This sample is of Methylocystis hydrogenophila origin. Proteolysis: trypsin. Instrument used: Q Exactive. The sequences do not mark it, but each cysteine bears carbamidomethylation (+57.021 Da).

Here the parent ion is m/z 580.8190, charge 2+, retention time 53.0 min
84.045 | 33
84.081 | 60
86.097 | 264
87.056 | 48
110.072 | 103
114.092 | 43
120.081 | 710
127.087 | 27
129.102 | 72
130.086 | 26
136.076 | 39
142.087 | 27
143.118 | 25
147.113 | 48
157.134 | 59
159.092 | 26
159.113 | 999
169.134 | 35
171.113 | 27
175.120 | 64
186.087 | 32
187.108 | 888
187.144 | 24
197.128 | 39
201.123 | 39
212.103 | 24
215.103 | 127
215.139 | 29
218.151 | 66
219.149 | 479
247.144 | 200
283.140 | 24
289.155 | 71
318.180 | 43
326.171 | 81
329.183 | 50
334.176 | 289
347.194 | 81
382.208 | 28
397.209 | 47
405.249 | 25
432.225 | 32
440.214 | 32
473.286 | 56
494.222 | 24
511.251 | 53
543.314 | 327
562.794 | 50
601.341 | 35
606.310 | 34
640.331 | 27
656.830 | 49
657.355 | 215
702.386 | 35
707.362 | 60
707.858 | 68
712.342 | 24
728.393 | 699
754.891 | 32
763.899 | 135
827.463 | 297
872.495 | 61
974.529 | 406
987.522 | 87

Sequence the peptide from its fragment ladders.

The precursor at m/z 580.8190 with charge 2+ has a neutral mass of 1159.623 Da.

From a start of water plus a proton (19.018), the y ions read from the C-terminal end:
y1 147.113: +128.095 = K
y2 218.151: +71.038 = A
y3 347.194: +129.043 = E
y5 543.314: +196.120 = a gap consistent with P + V
y6 657.355: +114.041 = N
y7 728.393: +71.038 = A
y8 827.463: +99.070 = V
y9 974.529: +147.066 = F
The whole peptide (MH+) lies 186.10 above the last y ion, matching a gap consistent with S + V

b series read N-terminus first; origin at a proton (1.007):
b2 187.108: +186.101 = a gap consistent with S + V
b3 334.176: +147.068 = F

So far the sequence reads <gap 186.101>FVAN<gap 196.120>EAK, with masses in place of the unread parts.

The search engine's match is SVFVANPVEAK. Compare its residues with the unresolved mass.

186.101 = SV (calculated 186.100)
196.120 = PV (calculated 196.121)
Whole peptide: calculated 1159.624 Da, measured 1159.623.

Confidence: 99%
Interpreted peaks: immonium E-H2O = 84.045, immonium K-NH3 = 84.081, immonium N = 87.056, immonium F = 120.081, y(1)-H2O = 129.102, y(1)-NH3 = 130.086, int(VA-CO) = 143.118, y(1) = 147.113, a(2) = 159.113, int(PV-CO) = 169.134, int(VA) = 171.113, int(AN) = 186.087, b(2) = 187.108, int(PV) = 197.128, y(2)-NH3 = 201.123, int(NP) = 212.103, y(2) = 218.151, int(VF-CO) = 219.149, int(VF) = 247.144, int(ANP) = 283.140, int(FVA) = 318.180, int(PVE) = 326.171, y(6)²⁺ = 329.183, b(3) = 334.176, y(3) = 347.194, int(VANP) = 382.208, int(PVEA) = 397.209, int(FVAN) = 432.225, int(NPVE) = 440.214, y(5) = 543.314, y(6)-NH3 = 640.331, y(6) = 657.355, y(7) = 728.393, y(8) = 827.463, y(9) = 974.529